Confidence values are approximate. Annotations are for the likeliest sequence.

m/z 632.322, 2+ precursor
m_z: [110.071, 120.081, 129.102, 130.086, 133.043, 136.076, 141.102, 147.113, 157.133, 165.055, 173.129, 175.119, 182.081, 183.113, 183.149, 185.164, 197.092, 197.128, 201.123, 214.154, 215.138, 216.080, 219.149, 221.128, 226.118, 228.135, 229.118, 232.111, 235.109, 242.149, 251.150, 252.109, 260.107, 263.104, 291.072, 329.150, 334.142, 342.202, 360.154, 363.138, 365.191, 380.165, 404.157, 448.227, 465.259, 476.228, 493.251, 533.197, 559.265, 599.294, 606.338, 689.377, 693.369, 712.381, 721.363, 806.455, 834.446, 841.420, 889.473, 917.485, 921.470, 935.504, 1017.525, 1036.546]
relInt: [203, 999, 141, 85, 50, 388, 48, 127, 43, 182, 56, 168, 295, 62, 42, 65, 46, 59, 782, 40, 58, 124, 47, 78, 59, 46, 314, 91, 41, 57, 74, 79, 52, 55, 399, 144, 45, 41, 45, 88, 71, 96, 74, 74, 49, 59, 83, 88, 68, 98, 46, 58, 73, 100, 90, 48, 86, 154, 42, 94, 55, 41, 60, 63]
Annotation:
| m/z | ion |
|---|---|
| 182.081 | y1 |
| 329.150 | y2 |
| 229.118 | b2 |
| 342.202 | b3 |
| 721.363 | b6 |
| 834.446 | b7 |
| 917.485 | b8-H2O |
| 201.123 | a2 |
| 693.369 | a6 |
| 806.455 | a7 |
| 197.128 | int LT-H2O |
| 214.154 | int IQ-CO |
| 215.138 | int LT |
| 242.149 | int IQ |
| 251.150 | int HL |
| 252.109 | int NH |
| 365.191 | int NHL |
| 380.165 | int QNH |
| 493.251 | int IQNH |
| 110.071 | imm H |
| 120.081 | imm F |
| 136.076 | imm Y |
Possible identities: {"DLIQNHLTFY": "99%"}
PTMs: none | Share of listed intensity explained: 55% | Cleavages seen: 6 of 9 | Residues the ladder does not order: D1-L2, Q4-H6

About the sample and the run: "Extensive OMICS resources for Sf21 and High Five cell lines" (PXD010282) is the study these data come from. Species in the dataset: Spodoptera frugiperda and Trichoplusia ni. Conditions of this sample: strain: Sf21; material: cells; extract: tryptic peptides, high pH reversed-phase prefractionated; method: MaxQuant Andromeda peak list, HCD FTMS. Proteins were proteolysed with trypsin. Peaks come from MaxQuant's processed lists, in which most multiply charged fragments are given as 1+.